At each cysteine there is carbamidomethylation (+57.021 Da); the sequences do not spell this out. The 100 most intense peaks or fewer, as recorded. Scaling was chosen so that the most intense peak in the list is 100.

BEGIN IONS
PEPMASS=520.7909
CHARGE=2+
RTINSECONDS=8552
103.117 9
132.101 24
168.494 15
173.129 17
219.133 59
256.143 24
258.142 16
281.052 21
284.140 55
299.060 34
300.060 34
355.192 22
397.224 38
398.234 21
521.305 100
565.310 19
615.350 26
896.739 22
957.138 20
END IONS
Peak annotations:
219.133	y2
397.224	PWI internal
615.350	y5
132.101	y1
355.192	b4
565.310	PAPWI internal
258.142	b3
Best match: SGLPAPWISL
Certainty: confident
Modifications: none
Chemical formula: C50H77N11O13
Calculated mass: 1039.5702 Da
Mass error: -2.9 ppm
Explained intensity: 35%
Backbone bonds with an ion: 5 of 9
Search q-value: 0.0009
Protein: IgG receptor FcRn large subunit p51 (FCGRT, P55899)
Position in protein: 326-335
Protein's organism: Homo sapiens
Observed mass: 1039.567 Da
Termini: one end was not made by the enzyme

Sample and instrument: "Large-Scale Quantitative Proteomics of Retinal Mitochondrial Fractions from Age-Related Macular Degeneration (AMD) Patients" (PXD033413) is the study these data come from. Organism: Homo sapiens. Sample conditions: material: retinal pigment epithelium, organelle-enriched fraction; clinical group: no AMD (Minnesota Grading System stage 1). Protease used: trypsin. Note that the instrument was Orbitrap Fusion Lumos.